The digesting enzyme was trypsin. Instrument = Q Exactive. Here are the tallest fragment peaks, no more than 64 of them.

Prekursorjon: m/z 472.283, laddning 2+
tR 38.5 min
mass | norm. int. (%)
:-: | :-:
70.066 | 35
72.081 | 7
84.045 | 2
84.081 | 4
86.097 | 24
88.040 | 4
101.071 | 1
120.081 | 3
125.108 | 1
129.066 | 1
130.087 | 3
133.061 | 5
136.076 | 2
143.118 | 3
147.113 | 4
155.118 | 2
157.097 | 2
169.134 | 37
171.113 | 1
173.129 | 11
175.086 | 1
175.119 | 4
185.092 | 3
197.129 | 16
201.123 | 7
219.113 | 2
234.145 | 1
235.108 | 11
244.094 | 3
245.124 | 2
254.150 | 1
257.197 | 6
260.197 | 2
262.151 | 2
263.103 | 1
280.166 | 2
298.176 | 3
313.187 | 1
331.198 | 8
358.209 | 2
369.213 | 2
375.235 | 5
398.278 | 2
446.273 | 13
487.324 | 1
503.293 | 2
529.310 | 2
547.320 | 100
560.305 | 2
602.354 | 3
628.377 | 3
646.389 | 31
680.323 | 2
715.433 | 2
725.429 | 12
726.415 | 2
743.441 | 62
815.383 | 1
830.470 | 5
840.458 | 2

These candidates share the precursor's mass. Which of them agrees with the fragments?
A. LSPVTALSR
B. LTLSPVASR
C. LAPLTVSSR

A
Number of matched b and y ions: 10 for A, 4 for B and 3 for C.

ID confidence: 99%
Assignments:
  70.066 immonium P
  72.081 immonium V
  86.097 immonium L/I
  157.097 int SP-CO
  169.134 int PV-CO
  173.129 a2+
  175.119 y1+
  185.092 int SP
  197.129 int PV
  201.123 b2+
  245.124 y2-NH3+
  262.151 y2+
  280.166 b3-H2O+
  298.176 b3+
  358.209 y3-NH3+
  369.213 int PVTA
  375.235 y3+
  446.273 y4+
  529.310 y5-H2O+
  547.320 y5+
  628.377 y6-H2O+
  646.389 y6+
  725.429 y7-H2O+
  726.415 y7-NH3+
  743.441 y7+
  830.470 y8+